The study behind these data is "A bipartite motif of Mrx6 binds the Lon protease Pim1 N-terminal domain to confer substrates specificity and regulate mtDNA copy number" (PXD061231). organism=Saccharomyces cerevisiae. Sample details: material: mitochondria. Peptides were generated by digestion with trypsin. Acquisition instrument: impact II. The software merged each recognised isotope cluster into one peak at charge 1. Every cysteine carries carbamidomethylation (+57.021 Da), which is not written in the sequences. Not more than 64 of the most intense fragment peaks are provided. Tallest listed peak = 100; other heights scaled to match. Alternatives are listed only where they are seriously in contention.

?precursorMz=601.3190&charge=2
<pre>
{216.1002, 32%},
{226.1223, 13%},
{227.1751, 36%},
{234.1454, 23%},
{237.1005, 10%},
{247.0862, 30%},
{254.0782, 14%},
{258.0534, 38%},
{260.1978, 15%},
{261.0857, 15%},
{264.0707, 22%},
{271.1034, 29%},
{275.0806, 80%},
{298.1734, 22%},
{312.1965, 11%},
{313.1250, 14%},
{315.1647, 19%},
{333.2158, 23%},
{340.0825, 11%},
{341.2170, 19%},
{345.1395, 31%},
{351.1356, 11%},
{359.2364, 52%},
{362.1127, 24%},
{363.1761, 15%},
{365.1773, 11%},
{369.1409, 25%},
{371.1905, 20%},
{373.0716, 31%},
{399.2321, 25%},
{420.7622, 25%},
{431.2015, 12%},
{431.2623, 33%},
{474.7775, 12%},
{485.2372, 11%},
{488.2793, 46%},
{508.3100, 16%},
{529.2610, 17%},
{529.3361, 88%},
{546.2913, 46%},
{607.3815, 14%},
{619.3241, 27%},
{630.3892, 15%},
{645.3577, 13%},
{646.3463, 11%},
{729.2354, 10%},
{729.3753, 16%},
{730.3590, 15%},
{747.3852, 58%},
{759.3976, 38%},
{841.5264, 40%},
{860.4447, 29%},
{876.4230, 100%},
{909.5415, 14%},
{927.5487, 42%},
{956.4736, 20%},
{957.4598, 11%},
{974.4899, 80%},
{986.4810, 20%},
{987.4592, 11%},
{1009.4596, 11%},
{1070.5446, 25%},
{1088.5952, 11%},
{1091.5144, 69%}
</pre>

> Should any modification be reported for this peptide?
None to report.

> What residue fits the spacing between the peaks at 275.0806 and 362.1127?
The spacing of 87.0321 matches serine (S), whose residue mass is 87.0320.

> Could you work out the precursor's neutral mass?
Take the m/z, subtract 1.00728, multiply what remains by 2, and you get 1200.623 Da.

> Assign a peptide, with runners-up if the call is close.
NCSPLTPVVSK
P(correct): 0.99

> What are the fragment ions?
234.1454 y2; 247.0862 a2; 258.0534 b2-NH3; 275.0806 b2; 333.2158 y3; 362.1127 b3; 420.7622 y8++; 508.3100 int(PLTPV); 529.3361 y5; 607.3815 int(PLTPVV); 630.3892 y6; 909.5415 y9-H2O; 927.5487 y9; 1070.5446 y10-NH3